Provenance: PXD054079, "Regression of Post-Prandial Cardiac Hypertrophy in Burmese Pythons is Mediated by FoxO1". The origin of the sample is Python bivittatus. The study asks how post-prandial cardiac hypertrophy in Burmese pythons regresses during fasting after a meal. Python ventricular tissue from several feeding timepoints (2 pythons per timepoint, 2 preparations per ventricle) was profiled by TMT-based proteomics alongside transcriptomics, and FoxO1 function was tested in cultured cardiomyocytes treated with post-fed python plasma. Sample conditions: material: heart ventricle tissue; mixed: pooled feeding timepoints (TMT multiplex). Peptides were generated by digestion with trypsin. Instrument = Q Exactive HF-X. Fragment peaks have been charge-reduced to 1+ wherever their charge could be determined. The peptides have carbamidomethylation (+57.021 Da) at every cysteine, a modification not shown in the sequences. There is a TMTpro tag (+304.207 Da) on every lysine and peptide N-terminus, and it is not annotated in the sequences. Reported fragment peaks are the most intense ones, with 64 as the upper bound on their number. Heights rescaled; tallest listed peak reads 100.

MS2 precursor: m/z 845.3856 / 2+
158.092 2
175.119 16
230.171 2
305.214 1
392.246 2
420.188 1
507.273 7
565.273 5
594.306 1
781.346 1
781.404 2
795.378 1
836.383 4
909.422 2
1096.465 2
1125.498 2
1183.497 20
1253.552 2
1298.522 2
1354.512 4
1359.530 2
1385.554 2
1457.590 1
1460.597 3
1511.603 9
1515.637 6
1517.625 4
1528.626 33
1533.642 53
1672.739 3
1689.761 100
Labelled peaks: 175.12 -> y1 +R | 565.27 -> y4 +QFD | 781.35 -> y6 +SE | 1096.47 -> y10 | 1183.50 -> y11 +S | 1298.52 -> y12 +D | 392.25 -> b1 +S | 507.27 -> b2 +D | 594.31 -> b3 +S | 795.38 -> b6 +GGS | 909.42 -> b7 +N | 1125.50 -> b9 +SE | 1253.55 -> b10 +Q | 1515.64 -> b12 +FD | 158.09 -> y1-NH3 | 420.19 -> y3-NH3 | 836.38 -> precursor-H2O 2+ | 1689.76 -> precursor | 305.21 -> tag ion
Potential peptides:
#1 SDSGGSNSEQFDR (prob. 0.99)
Modified residues: only the fixed ones
Chemical formula: C61[13C]7H105N19[15N]2O29
Monoisotopic mass: 1688.7563 Da
Matched intensity: 60%
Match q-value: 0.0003
Source protein: Protein PRRC2A (PRRC2A, A0A9F5IVD2)
Protein positions: 768-780
Protein's organism: Python bivittatus
Observed mass: 1688.757 Da
Stretches of unproven order: G4-S6, S8-E9, F11-D12